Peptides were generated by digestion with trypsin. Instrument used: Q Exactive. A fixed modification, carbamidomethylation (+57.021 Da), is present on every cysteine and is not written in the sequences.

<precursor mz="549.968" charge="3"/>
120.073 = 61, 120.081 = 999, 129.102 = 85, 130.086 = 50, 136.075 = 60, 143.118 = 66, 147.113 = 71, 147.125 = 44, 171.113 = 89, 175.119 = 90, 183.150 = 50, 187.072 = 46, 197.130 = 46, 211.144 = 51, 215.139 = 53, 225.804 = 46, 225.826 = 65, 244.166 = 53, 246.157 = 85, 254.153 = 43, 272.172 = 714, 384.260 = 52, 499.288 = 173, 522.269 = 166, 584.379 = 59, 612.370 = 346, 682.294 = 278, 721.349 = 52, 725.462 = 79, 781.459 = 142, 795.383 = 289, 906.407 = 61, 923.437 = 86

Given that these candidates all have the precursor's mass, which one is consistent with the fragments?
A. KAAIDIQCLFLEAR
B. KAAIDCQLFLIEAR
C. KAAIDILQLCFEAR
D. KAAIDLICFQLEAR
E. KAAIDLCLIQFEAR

The answer is C. b and y ions matched: 5 for A, 4 for B, 10 for C, 7 for D and 6 for E.

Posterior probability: 0.99
Fragment assignments: {"120.081": "immonium F", "175.119": "y_1", "246.157": "y_2", "254.153": "b_3-NH3", "384.260": "b_4", "499.288": "b_5", "522.269": "y_4", "584.379": "a_6", "612.370": "b_6", "682.294": "y_5", "725.462": "b_7", "795.383": "y_6", "906.407": "y_7-NH3", "923.437": "y_7"}